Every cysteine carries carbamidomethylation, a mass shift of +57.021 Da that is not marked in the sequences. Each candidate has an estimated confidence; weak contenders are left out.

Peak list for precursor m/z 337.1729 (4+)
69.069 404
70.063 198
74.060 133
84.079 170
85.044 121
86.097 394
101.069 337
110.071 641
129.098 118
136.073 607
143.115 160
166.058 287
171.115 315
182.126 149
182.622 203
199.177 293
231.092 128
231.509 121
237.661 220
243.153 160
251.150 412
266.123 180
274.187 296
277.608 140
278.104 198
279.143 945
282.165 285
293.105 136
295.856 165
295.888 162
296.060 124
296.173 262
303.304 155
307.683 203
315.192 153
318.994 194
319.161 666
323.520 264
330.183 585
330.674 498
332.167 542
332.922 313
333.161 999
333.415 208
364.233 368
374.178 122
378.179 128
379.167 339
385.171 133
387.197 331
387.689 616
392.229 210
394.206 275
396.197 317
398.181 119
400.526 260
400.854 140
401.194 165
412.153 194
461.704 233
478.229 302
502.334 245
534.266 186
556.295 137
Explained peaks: 74.060 y1(2+) +K; 332.167 y5(2+); 396.197 y6(2+) +Q; 534.266 y8(2+) +IY; 394.206 y9(3+) +L; 166.058 b1 +(fo)-H; 279.143 b2 +L; 392.229 b3 +I; 400.526 b9(3+); 387.689 y6-17(2+); 251.150 a2; 364.233 a3; 332.922 precursor-17(4+); 84.079 imm(K-17); 86.097 imm(L/I); 101.069 imm(Q); 110.071 imm(H); 136.073 imm(Y)
Peptide call: (fo)-HLIYQHQHNK
Confidence in the match: 60%

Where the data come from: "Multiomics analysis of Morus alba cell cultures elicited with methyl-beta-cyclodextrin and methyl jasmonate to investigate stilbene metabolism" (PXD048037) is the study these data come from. The sample was sourced from Morus alba. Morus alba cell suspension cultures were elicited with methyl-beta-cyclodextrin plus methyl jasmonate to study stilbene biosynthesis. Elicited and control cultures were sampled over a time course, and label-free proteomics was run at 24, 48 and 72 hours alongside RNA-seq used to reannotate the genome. Experimental condition: material: suspension culture cells; extract: total protein, phenol extraction, tryptic digest. The digestion used trypsin. Fragmentation: CID; instrument: 6550 iFunnel Q-TOF LC/MS.